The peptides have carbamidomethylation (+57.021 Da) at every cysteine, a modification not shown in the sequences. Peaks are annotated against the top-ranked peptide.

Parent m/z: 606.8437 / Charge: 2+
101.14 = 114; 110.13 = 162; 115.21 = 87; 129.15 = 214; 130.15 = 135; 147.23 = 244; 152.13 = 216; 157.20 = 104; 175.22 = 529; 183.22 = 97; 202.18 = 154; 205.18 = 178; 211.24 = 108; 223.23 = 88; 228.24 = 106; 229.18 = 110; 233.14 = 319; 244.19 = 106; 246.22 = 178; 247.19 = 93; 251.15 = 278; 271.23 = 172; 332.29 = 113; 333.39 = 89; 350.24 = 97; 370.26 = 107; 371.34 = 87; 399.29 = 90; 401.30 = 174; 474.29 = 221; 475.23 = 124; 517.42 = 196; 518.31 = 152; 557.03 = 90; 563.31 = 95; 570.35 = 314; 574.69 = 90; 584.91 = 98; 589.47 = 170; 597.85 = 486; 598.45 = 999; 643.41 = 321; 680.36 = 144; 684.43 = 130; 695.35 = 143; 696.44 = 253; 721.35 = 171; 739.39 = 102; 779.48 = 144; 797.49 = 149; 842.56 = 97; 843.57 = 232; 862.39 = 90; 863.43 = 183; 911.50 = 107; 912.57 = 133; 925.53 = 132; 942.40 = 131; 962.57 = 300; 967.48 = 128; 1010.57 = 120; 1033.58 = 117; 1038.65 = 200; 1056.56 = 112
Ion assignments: {"a(1)": 129.15, "y(1)-H2O": 157.20, "y(1)": 175.22, "a(2)": 228.24, "y(2)-NH3": 271.23, "y(3)-NH3 or b(7)++": 399.29, "b(5)": 570.35, "prec-H2O++": 597.85, "y(5)": 643.41, "b(6)": 684.43, "b(7)-H2O": 779.48, "b(7)": 797.49, "b(8)": 925.53, "b(9)": 1038.65, "y(9)": 1056.56}
Candidates, best first:
1. RVQADNLQLR (high)
Error: -0.5 ppm
Bonds covered: 6 of 9
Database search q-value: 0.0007
From protein: Uncharacterized protein (SPN3US_0128, G5DEM1)
Protein positions: 29-38
Taxon: Salmonella phage
Order not shown by the fragments: V2-D5

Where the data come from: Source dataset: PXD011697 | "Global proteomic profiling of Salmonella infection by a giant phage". Sampled organism(s): Salmonella phage SPN3US. The proteins had been digested by trypsin. For these measurements the instrument was Orbitrap Fusion Lumos. Fragment masses are of low resolution, good to about 0.5 m/z.